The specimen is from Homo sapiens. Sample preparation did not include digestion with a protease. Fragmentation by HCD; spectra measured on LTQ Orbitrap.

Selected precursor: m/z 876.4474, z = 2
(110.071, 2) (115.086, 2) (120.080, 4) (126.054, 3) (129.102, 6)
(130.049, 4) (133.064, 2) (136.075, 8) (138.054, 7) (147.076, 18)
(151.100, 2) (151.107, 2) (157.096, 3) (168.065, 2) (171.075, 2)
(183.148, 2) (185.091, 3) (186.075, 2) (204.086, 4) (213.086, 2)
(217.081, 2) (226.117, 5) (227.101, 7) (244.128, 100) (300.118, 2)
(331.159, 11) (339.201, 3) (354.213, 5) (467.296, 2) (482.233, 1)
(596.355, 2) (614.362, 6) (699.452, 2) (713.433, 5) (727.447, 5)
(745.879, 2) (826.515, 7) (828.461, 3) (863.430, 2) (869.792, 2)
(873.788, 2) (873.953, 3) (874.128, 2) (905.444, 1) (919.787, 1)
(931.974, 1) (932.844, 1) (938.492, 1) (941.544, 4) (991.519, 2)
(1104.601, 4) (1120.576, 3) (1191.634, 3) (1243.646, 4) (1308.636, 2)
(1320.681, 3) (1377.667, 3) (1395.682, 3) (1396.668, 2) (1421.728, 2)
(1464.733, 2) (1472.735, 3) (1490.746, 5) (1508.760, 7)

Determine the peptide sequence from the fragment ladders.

The precursor has m/z 876.4474 and charge 2+, which gives a neutral mass of 1750.880 Da.

y ladder (C-terminus first), start = water + proton (19.018):
y1 147.076: +128.058 = Q
y2 244.128: +97.052 = P
y3 331.159: +87.031 = S
Mass difference, last y ion to MH+: 1420.73 = an unread stretch

Take a proton (1.007) as the start and read the b series from the N-terminus:
b ion 339.201: +338.194 = an unread stretch
b ion 467.296: +128.095 = K
b ion 614.362: +147.066 = F
b ion 727.447: +113.085 = L/I
b ion 826.515: +99.068 = V
b ion 941.544: +115.029 = D
b ion 1104.601: +163.057 = Y
b ion 1191.634: +87.033 = S
b ion 1320.681: +129.047 = E
b ion 1421.728: +101.047 = T
b ion 1508.760: +87.032 = S
Step from the final b ion to the whole peptide (MH+ - H2O): 225.12 = maybe P + Q; order not shown

The steps fix (338.194 Da)KFLVDYSETSPQ, where a mass stands for residues that they leave open. L stands for leucine or isoleucine, which have the same mass.

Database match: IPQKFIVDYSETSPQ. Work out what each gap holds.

338.194: IPQ, 338.195 by calculation
Whole peptide: calculated 1750.878 Da, measured 1750.880.

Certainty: secure, 99%
Interpreted peaks: 120.080 (F immonium), 130.049 (y1-NH3), 136.075 (Y immonium), 147.076 (y1), 157.096 (internal SP-CO), 183.148 (a2), 185.091 (internal SP), 217.081 (internal SE), 226.117 (y2-H2O), 227.101 (y2-NH3), 244.128 (y2), 331.159 (y3), 339.201 (b3), 354.213 (internal PQK), 467.296 (b4), 596.355 (b5-H2O), 614.362 (b5), 699.452 (a6), 713.433 (internal PQKFIV), 727.447 (b6), 745.879 (b13-H2O++), 826.515 (b7), 941.544 (b8), 1104.601 (b9), 1191.634 (b10), 1320.681 (b11), 1395.682 (y12-H2O), 1396.668 (y12-NH3), 1421.728 (b12), 1490.746 (b13-H2O), 1508.760 (b13)